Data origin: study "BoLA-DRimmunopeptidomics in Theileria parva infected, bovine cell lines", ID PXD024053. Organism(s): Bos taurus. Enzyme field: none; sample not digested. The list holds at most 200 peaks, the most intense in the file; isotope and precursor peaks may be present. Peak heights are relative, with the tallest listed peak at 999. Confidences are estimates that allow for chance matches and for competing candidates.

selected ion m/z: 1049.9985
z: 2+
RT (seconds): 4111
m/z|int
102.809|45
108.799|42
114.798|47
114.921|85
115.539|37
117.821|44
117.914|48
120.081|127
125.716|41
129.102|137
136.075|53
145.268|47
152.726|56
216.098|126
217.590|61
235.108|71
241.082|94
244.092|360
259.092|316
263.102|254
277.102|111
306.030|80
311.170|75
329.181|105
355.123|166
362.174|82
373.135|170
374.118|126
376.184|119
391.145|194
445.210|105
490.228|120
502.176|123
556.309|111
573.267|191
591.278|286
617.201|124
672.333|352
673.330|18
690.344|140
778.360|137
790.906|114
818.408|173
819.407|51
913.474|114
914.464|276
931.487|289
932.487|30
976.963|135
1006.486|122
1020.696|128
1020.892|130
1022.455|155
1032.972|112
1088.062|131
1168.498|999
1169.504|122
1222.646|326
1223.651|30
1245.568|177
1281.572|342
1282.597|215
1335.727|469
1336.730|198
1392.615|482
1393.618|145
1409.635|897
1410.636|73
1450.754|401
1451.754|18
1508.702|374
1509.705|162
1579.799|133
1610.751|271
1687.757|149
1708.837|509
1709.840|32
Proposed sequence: FDLNTVQIKYLDEENEE
Probability correct: 99%
Modifications: none
Molecular formula: C92H139N21O35
Calculated mass: 2097.9742 Da
Matched intensity: 75%
Backbone bonds with an ion: 13 of 16
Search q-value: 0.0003
Source protein: Next to BRCA1 gene 1 protein (NBR1, A6QQS9)
Residues: 39-55
Measured neutral mass: 2097.982 Da
Order not shown by the fragments: F1-D2, K9-Y10
Assigned peaks: 1168.498 -> y9; 1409.635 -> y11; 1708.837 -> b14; 1392.615 -> y11-NH3; 1335.727 -> b11; 1450.754 -> b12; 1508.702 -> y12; 244.092 -> EN internal; 672.333 -> b6-H2O; 1281.572 -> y10; 1222.646 -> b10; 259.092 -> y2-H2O; 931.487 -> b8; 591.278 -> b5; 914.464 -> b8-NH3; 263.102 -> b2; 1336.730 -> b11 13C; 391.145 -> y3; 573.267 -> b5-H2O; 818.408 -> b7; 373.135 -> y3-H2O; 1509.705 -> y12 13C; 1393.618 -> y11-NH3 13C; 690.344 -> b6; 1579.799 -> b13; 120.081 -> imm. F; 374.118 -> y3-NH3; 216.098 -> NT internal; 502.176 -> y4-H2O; 1169.504 -> y9 13C; 490.228 -> b4; 376.184 -> b3; 913.474 -> b8-H2O; 277.102 -> y2; 329.181 -> LNT internal; 311.170 -> LNT-H2O internal; 1410.636 -> y11 13C; 235.108 -> a2; 136.075 -> imm. Y; 819.407 -> b7 13C; 1709.840 -> b14 13C; 932.487 -> b8 13C; 1223.651 -> b10 13C; 673.330 -> b6-H2O 13C; 1451.754 -> b12 13C